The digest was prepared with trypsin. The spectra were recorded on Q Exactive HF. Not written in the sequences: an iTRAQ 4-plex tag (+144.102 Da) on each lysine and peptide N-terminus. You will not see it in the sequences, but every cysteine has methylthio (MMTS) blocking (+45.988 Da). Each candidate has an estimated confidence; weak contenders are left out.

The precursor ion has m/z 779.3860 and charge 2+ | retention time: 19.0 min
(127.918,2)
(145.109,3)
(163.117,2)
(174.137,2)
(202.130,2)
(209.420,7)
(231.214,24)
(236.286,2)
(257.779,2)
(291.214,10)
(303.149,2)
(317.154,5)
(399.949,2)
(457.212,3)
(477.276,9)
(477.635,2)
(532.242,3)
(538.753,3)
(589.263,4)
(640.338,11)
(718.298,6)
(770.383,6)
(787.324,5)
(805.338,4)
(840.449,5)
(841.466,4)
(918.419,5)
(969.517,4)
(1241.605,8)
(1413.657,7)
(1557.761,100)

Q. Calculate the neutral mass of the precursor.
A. 1556.757 Da, i.e. (m/z − 1.00728) × 2.

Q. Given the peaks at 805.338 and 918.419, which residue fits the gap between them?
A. Gap 113.081: leucine or isoleucine (L/I), residue mass 113.084.

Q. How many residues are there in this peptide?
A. The peptide has 13 residues.

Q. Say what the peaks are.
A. 291.214 (y1), 477.276 (y3), 640.338 (y4), 840.449 (y6), 1241.605 (y11), 202.130 (b1), 317.154 (b2), 532.242 (b5), 589.263 (b6), 718.298 (b7), 805.338 (b8), 918.419 (b9), 457.212 (b4-H2O), 787.324 (b8-H2O), 174.137 (a1), 770.383 (prec-H2O^2+), 1557.761 (prec), 145.109 (whole tag)

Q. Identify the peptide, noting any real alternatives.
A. GN[+0.9840]GTGGESIYGEK (0.99)